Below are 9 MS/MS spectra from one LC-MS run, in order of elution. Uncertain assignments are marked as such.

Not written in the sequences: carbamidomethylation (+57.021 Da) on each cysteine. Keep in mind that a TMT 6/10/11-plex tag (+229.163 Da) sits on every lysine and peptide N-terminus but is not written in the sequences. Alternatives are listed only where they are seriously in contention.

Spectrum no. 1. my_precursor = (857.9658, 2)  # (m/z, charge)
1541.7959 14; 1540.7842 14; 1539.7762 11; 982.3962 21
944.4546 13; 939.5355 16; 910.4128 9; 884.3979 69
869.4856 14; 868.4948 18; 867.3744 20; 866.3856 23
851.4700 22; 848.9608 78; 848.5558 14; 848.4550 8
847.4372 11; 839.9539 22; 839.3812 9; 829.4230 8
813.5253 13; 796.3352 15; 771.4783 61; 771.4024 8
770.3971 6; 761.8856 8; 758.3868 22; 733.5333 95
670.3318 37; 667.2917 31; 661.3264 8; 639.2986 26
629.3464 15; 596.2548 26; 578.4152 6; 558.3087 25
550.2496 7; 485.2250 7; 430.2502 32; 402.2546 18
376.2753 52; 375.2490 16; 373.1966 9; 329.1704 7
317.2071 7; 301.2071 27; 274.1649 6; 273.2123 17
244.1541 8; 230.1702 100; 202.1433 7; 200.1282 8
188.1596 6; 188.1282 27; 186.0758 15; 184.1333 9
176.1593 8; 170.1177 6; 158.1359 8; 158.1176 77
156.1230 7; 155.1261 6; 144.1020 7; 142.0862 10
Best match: AEQAEADKK with a calcium ion in place of two protons (+37.947 Da); the site is not settled
Chance of being right: 90%
Annotated peaks: 376.28 is y1 | 733.53 is y2 | 848.56 is y3 | 301.21 is b1 | 430.25 is b2 | 558.31 is b3 | 629.35 is b4 | 796.34 is b5 | 867.37 is b6 | 982.40 is b7 | 670.33 is b8²⁺ | 661.33 is b8-H2O²⁺ | 273.21 is a1 | 402.25 is a2 | 839.38 is a6 | 848.96 is p-H2O²⁺ | 230.17 is cleaved tag

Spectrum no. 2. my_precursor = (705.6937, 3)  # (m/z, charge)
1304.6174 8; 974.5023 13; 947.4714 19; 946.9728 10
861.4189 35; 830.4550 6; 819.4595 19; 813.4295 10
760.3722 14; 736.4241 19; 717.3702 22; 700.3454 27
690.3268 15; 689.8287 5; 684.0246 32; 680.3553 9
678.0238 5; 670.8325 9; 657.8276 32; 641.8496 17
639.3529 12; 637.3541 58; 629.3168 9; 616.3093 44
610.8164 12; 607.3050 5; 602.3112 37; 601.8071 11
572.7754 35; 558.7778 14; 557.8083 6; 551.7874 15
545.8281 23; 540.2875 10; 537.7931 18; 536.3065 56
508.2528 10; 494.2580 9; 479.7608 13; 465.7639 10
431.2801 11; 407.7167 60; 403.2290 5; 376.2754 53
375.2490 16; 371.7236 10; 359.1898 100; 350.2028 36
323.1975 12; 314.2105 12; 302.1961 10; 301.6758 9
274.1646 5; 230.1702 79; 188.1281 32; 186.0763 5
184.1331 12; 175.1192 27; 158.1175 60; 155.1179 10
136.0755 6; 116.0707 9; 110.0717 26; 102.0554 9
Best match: SREDIQGSEM(ox)VTCK via the M+1 peak
Chance of being right: 99%
Modified residues: oxidation on M10 | Cleavages seen: 10 of 13 | From protein: Gigaxonin (Gan, Q8CA72)
Annotated peaks: 376.28 is y1 | 536.31 is y2 | 637.35 is y3 | 736.42 is y4 | 301.68 is b3²⁺ | 717.37 is b4 | 359.19 is b4²⁺ | 830.46 is b5 | 479.76 is b6²⁺ | 551.79 is b8²⁺ | 616.31 is b9²⁺ | 689.83 is b10²⁺ | 819.46 is y5-CH4SO | 700.35 is b4-NH3 | 813.43 is b5-NH3 | 607.31 is b9-H2O²⁺ | 684.02 is p-CH4SO³⁺ | 102.06 is imm. E | 230.17 is cleaved tag | 690.33 is b10²⁺ 13C

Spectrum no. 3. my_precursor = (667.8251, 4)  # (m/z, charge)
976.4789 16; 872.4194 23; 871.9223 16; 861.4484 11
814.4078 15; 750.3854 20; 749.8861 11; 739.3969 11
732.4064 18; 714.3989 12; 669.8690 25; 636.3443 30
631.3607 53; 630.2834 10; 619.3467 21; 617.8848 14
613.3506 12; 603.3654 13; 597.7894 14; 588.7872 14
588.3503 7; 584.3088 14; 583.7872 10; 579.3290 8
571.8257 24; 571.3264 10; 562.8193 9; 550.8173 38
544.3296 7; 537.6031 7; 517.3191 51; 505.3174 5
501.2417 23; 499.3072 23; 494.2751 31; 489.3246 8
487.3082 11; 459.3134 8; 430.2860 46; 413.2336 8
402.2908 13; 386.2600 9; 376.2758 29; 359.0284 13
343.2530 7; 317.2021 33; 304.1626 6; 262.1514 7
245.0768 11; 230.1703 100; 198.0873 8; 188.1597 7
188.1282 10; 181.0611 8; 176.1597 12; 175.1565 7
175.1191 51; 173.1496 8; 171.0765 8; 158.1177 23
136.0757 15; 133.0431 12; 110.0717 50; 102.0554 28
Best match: SLSNTEDECTHLKEM(ox)NER via the M+1 peak
Chance of being right: 95%
Modified residues: oxidation on M15 | Cleavages seen: 9 of 17 | From protein: Sarcolemmal membrane-associated protein (Slmap, Q3URD3)
Annotated peaks: 175.12 is y1 | 304.16 is y2 | 317.20 is b1 | 430.29 is b2 | 517.32 is b3 | 631.36 is b4 | 732.41 is b5 | 861.45 is b6 | 976.48 is b7 | 501.24 is y4-CH4SO | 630.28 is y5-CH4SO | 499.31 is b3-H2O | 613.35 is b4-H2O | 714.40 is b5-H2O | 402.29 is a2 | 489.32 is a3 | 603.37 is a4 | 102.06 is imm. E | 110.07 is imm. H | 133.04 is imm. C(cam) | 230.17 is cleaved tag

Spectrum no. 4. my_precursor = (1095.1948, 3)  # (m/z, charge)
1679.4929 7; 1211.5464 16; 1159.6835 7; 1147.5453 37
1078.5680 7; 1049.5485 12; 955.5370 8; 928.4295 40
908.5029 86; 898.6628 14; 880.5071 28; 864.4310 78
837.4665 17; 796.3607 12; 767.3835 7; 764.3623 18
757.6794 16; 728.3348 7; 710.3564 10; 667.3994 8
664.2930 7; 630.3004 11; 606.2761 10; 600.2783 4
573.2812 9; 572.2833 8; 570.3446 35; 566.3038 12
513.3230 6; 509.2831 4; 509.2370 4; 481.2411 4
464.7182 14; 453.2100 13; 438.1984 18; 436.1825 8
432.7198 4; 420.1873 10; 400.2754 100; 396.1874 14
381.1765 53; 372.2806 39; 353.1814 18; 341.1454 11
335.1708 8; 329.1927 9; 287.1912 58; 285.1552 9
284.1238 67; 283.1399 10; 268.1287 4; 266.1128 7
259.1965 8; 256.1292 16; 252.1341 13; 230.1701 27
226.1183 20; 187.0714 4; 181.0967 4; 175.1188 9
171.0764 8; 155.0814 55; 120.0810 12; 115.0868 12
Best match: GLP(ox)GPP(ox)GAP(ox)GPQGFQGPPGEPGEPGGSGPM(ox)GPR
Chance of being right: 35%
Not ruled out: anything else (65%)
Annotated peaks: 175.12 is y1 | 329.19 is y3 | 573.28 is y5 | 630.30 is y6 | 928.43 is y10 | 464.72 is y10²⁺ | 1211.55 is y13 | 606.28 is y13²⁺ | 796.36 is y17²⁺ | 287.19 is b1 | 400.28 is b2 | 513.32 is b3 | 570.34 is b4 | 667.40 is b5 | 837.47 is b7 | 908.50 is b8 | 1078.57 is b10 | 509.28 is y5-CH4SO | 566.30 is y6-CH4SO | 710.36 is y8-CH4SO | 767.38 is y9-CH4SO | 864.43 is y10-CH4SO | 432.72 is y10-CH4SO²⁺ | 1147.55 is y13-CH4SO | 764.36 is y17-CH4SO²⁺ | 259.20 is a1 | 372.28 is a2 | 880.51 is a8 | 155.08 is int. GP | 171.08 is int. P(ox)G | 187.07 is int. GE | 226.12 is int. PQ | 252.13 is int. GPP | 266.11 is int. PGE-H2O | 268.13 is int. P(ox)GP | 283.14 is int. GPQ | 284.12 is int. PGE | 341.15 is int. GEPG | 381.18 is int. P(ox)GPP(ox) | 396.19 is int. P(ox)GPQ | 438.20 is int. P(ox)GPP(ox)G | 453.21 is int. P(ox)GPQG | 509.24 is int. P(ox)GPP(ox)GA | 600.28 is int. P(ox)GPQGF | 120.08 is imm. F | 230.17 is cleaved tag

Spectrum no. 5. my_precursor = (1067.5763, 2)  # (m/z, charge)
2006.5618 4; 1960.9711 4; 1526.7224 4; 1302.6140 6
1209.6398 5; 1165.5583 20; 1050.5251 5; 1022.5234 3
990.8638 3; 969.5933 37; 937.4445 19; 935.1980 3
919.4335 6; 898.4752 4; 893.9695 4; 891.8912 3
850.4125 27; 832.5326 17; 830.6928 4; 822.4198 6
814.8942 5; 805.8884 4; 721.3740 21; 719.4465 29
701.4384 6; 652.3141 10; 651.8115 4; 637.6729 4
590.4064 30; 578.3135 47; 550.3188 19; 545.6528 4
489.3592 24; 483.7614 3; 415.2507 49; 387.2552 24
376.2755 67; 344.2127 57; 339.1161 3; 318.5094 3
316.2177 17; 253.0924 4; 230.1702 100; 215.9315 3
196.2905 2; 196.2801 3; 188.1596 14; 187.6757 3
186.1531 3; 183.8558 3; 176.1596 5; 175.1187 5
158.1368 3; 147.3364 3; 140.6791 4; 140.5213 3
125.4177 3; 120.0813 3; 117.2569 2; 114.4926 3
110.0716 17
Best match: NAYE(me)ESLDHLETLK
Chance of being right: 90%
Modified residues: methylation on E4 | Cleavages seen: 13 of 13 | From protein: Myosin-1 (Myh1, Q5SX40)
Annotated peaks: 376.28 is y1 | 489.36 is y2 | 590.41 is y3 | 719.45 is y4 | 832.53 is y5 | 969.59 is y6 | 344.21 is b1 | 415.25 is b2 | 578.31 is b3 | 721.37 is b4 | 850.41 is b5 | 937.44 is b6 | 1050.53 is b7 | 1165.56 is b8 | 1302.61 is b9 | 651.81 is b9²⁺ | 701.44 is y4-H2O | 919.43 is b6-H2O | 1526.72 is b11-H2O | 316.22 is a1 | 387.26 is a2 | 550.32 is a3 | 822.42 is a5 | 253.09 is int. DH | 110.07 is imm. H | 230.17 is cleaved tag

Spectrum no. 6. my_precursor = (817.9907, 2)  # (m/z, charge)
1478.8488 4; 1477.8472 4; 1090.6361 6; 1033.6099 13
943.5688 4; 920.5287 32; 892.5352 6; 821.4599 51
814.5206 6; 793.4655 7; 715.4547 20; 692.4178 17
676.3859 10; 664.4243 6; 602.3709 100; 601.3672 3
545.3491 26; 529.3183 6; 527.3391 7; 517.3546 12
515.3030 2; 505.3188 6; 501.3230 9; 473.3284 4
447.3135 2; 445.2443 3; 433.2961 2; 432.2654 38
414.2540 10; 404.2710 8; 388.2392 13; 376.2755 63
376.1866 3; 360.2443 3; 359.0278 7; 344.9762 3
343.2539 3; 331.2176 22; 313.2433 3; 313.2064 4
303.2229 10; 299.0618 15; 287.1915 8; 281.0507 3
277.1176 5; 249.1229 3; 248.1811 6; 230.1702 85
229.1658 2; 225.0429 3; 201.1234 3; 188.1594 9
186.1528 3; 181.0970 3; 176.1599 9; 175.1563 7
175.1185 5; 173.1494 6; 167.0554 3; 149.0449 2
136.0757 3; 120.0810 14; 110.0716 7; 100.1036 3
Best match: TTIFEVLPEK
Chance of being right: 99%
Modified residues: only the fixed ones | Cleavages seen: 9 of 9
Annotated peaks: 376.28 is y1 | 505.32 is y2 | 602.37 is y3 | 715.45 is y4 | 814.52 is y5 | 943.57 is y6 | 1090.64 is y7 | 331.22 is b1 | 432.27 is b2 | 545.35 is b3 | 692.42 is b4 | 821.46 is b5 | 920.53 is b6 | 1033.61 is b7 | 414.25 is b2-H2O | 527.34 is b3-H2O | 303.22 is a1 | 404.27 is a2 | 517.35 is a3 | 664.42 is a4 | 793.47 is a5 | 892.54 is a6 | 249.12 is int. FE-CO | 277.12 is int. FE | 376.19 is int. FEV | 120.08 is imm. F | 230.17 is cleaved tag

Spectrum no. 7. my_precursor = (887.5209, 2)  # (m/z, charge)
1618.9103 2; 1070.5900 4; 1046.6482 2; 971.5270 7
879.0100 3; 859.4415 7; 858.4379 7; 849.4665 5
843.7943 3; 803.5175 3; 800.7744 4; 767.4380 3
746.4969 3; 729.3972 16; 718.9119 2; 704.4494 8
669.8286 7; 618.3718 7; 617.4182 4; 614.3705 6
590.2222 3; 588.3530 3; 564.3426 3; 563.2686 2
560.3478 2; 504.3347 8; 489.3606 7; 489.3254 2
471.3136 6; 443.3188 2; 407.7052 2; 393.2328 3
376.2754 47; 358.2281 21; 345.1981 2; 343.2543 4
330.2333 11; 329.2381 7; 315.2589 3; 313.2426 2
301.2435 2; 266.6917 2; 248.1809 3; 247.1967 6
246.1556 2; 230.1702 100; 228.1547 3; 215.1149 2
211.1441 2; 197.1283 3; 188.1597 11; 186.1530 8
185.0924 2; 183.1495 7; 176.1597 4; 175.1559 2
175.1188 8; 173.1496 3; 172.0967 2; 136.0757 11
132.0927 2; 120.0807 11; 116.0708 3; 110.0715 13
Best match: QLE(me)DELVSLQK
Chance of being right: 90%
Modified residues: methylation on E3 | Cleavages seen: 10 of 10 | From protein: Tropomyosin alpha-1 chain (Tpm1, P58771)
Annotated peaks: 376.28 is y1 | 504.33 is y2 | 617.42 is y3 | 704.45 is y4 | 803.52 is y5 | 358.23 is b1 | 471.31 is b2 | 614.37 is b3 | 729.40 is b4 | 858.44 is b5 | 971.53 is b6 | 1070.59 is b7 | 330.23 is a1 | 443.32 is a2 | 879.01 is p-NH3²⁺ | 230.17 is cleaved tag | 859.44 is b5 13C

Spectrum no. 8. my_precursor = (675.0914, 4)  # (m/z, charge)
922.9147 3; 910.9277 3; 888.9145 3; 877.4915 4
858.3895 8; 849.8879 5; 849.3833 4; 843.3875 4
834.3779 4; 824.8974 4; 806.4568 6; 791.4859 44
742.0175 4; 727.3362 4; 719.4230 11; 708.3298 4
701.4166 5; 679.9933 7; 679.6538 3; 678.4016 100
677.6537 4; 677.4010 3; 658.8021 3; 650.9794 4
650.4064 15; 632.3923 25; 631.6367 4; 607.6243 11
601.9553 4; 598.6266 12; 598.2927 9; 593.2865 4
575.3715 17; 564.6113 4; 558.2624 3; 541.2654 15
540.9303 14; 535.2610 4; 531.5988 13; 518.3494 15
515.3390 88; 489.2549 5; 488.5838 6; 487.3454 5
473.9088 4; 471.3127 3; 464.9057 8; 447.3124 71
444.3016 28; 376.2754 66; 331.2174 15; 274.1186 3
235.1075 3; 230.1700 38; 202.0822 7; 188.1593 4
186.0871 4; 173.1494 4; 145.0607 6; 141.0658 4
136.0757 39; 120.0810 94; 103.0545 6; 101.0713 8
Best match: TLAYLFSGAQTAEAEASSGGAAK + a calcium ion in place of two protons (+37.947 Da) (site open)
Chance of being right: 90%
From protein: Myosin-2 (Myh2, G3UW82)
Annotated peaks: 376.28 is y1 | 447.31 is y2 | 518.35 is y3 | 575.37 is y4 | 632.39 is y5 | 719.42 is y6 | 806.46 is y7 | 877.49 is y8 | 558.26 is y10²⁺ | 331.22 is b1 | 444.30 is b2 | 515.34 is b3 | 678.40 is b4 | 791.49 is b5 | 701.42 is y6-H2O | 487.35 is a3 | 650.41 is a4 | 145.06 is int. SG | 186.09 is int. GGA | 202.08 is int. SGG | 235.11 is int. AY | 101.07 is imm. Q | 120.08 is imm. F | 136.08 is imm. Y | 230.17 is cleaved tag

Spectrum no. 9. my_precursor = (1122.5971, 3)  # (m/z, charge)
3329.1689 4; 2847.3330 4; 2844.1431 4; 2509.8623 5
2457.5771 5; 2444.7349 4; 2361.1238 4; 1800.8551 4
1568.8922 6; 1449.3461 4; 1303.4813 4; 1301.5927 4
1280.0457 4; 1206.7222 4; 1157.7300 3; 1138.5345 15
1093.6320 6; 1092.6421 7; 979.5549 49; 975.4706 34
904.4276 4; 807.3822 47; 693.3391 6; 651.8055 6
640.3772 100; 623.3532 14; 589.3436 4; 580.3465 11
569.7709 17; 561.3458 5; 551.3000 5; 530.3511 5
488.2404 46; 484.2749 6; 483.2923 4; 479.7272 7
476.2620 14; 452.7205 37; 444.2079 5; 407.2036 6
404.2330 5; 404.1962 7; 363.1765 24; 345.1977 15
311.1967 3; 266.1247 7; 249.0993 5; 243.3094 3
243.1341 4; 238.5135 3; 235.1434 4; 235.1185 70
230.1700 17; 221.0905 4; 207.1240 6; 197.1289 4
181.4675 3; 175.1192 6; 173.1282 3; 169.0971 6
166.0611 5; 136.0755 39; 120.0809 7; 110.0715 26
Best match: N(deam)SFNNPAYYVLEGVPHQLLPLEPPSLAR
Chance of being right: 90%
Modified residues: deamidation on N1 | Cleavages seen: 11 of 27 | From protein: Phosphatidylinositol 3,4,5-trisphosphate 5-phosphatase 2 (Inppl1, Q6P549)
Annotated peaks: 175.12 is y1 | 640.38 is y6 | 979.55 is y9 | 1092.64 is y10 | 345.20 is b1 | 693.34 is b4 | 807.38 is b5 | 904.43 is b6 | 975.47 is b7 | 1138.53 is b8 | 1301.59 is b9 | 623.35 is y6-NH3 | 404.23 is a2 | 551.30 is a3 | 169.10 is int. PA | 197.13 is int. VP | 207.12 is int. PH-CO | 235.12 is int. PH | 243.13 is int. LE | 266.12 is int. HQ | 363.18 is int. PHQ | 476.26 is int. PHQL | 589.34 is int. PHQLL | 110.07 is imm. H | 120.08 is imm. F | 136.08 is imm. Y | 230.17 is cleaved tag

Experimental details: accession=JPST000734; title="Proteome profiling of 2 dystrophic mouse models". organism=Mus musculus. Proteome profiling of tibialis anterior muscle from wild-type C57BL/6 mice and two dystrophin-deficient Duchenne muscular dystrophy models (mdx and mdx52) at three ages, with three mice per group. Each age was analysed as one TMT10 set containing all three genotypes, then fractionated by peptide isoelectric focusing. The proteins were cleaved with trypsin. Instrument used: Q Exactive. Fragmentation used: HCD.